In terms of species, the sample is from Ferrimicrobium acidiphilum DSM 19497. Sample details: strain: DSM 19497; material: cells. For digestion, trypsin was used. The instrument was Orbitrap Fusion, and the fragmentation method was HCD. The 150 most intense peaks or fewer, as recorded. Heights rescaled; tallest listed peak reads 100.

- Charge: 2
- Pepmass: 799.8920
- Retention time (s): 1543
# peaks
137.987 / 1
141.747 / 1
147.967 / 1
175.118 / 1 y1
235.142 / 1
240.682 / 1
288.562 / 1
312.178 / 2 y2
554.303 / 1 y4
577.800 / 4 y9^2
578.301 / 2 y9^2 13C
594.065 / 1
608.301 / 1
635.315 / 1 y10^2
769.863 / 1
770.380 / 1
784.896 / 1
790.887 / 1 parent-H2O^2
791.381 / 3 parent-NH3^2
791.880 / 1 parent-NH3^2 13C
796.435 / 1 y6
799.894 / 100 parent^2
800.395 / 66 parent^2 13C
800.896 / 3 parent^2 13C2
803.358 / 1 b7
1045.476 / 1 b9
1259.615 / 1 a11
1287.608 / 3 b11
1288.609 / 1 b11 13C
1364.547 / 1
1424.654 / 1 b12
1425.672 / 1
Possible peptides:
1. SLEDSRDIEIEHR (prob. 99%)
Chemical formula: C65H107N21O26 | Matched intensity: 97% | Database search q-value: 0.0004 | Taxon: Ferrimicrobium acidiphilum | Observed mass: 1597.769 Da | Residues the ladder does not order: S1-E3, S5-D7, I8-E9, I10-E11